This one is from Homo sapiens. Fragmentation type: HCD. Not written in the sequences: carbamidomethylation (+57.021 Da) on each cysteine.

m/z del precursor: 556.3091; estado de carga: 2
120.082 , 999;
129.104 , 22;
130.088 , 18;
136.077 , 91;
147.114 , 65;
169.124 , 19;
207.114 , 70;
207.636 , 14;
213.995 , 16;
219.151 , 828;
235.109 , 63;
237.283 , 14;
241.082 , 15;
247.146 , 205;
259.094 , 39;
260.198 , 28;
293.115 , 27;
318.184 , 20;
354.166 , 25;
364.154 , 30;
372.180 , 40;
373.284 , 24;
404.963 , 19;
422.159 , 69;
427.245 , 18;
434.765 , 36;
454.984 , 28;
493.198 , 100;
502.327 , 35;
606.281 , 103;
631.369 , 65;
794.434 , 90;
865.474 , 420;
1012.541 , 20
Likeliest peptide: FVAYEELIK
Confidence: firm
Formula: C54H82N10O15
Monoisotopic mass: 1110.5961 Da
Matched intensity: 92%
Backbone bonds with an ion: 7 of 8
Protein: tRNA (adenine(58)-N(1))-methyltransferase catalytic subunit TRMT61A (TRMT61A, Q96FX7)
Species: Homo sapiens
Order taken from the database: F1-V2
Marked peaks:
F immonium 120.082
y(1)-H2O+ 129.104
y(1)-NH3+ 130.088
Y immonium 136.077
y(1)+ 147.114
int AY-CO 207.114
a(2)+ 219.151
int AY 235.109
int EE-H2O 241.082
b(2)+ 247.146
int EE 259.094
y(2)+ 260.198
int YE 293.115
b(3)+ 318.184
int EEL-H2O 354.166
int AYE 364.154
int EEL 372.180
y(3)+ 373.284
int YEE 422.159
int AYEE 493.198
y(4)+ 502.327
y(5)+ 631.369
y(6)+ 794.434
y(7)+ 865.474